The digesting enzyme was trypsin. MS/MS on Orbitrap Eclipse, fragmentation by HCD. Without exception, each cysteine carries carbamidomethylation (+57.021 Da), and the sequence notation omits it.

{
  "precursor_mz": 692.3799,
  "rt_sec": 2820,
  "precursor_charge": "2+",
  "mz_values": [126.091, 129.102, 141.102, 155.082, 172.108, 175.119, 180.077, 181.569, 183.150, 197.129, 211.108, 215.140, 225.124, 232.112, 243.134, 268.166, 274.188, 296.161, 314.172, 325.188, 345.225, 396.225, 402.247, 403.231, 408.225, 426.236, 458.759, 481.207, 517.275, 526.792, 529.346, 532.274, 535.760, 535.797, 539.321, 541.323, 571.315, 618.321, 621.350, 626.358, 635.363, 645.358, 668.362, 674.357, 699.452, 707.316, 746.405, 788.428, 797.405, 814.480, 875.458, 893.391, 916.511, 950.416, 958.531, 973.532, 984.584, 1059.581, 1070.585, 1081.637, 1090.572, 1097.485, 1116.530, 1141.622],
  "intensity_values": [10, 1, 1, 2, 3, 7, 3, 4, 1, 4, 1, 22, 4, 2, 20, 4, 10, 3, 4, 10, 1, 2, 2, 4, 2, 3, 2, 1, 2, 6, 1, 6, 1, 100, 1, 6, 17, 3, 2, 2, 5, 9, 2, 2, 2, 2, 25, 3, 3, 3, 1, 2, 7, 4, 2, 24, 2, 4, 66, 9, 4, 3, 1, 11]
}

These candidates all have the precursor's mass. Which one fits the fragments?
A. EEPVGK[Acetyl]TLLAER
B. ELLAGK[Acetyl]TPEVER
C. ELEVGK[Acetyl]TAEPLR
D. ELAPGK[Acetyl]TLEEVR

D

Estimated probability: 0.99
Interpreted peaks: y9^2+ at 535.797 | y9 at 1070.585 | y6 at 746.405 | y8 at 973.532 | a2 at 215.140 | b2 at 243.134 | y10^2+ at 571.315 | y10 at 1141.622 | internal-PGK[Acetyl] at 325.188 | immonium K(ac)-NH3 at 126.091 | y2 at 274.188 | y5 at 645.358 | y7 at 916.511 | y1 at 175.119 | y9-H2O^2+ at 526.792 | y4 at 532.274 | b2-H2O at 225.124 | y3 at 403.231 | b3 at 314.172 | internal-PGK[Acetyl]T at 426.236 | b3-H2O at 296.161 | internal-APGK[Acetyl] at 396.225 | y7^2+ at 458.759 | internal-PG at 155.082 | internal-PGK[Acetyl]TLE at 668.362 | internal-PGK[Acetyl]TL at 539.321